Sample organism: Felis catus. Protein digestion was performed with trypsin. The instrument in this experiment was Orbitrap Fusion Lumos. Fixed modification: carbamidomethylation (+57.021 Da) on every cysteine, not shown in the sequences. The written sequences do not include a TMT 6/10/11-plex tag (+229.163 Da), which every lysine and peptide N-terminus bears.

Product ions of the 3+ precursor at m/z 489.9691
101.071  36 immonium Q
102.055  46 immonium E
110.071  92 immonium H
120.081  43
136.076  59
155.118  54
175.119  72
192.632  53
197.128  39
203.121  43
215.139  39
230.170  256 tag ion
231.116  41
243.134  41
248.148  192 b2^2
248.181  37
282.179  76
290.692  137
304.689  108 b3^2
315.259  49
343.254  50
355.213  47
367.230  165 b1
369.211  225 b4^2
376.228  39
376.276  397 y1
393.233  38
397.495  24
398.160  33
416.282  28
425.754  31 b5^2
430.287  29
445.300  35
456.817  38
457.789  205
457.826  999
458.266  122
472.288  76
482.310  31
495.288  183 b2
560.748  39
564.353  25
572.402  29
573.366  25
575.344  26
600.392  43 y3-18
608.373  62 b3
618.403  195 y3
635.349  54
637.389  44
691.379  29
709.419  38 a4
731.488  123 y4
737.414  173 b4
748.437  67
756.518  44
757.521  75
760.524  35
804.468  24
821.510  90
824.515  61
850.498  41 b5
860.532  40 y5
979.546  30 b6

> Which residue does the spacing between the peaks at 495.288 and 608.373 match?
Between the peaks lies a gap of 113.085, matching leucine or isoleucine (L/I), for which the residue mass is 113.084.

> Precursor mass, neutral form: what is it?
By the relation M = (m/z − 1.00728) × 3, M is 1466.885 Da.

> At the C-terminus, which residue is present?
That is lysine (K).

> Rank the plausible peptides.
HQLELELK
P(correct): 99%

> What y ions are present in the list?
y1, y3, y4 and y5.

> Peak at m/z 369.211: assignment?
The peak at m/z 369.211 belongs to b4^2, i.e. the first 4 residues (HQLE), charge 2+.

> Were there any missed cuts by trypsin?
Zero missed sites.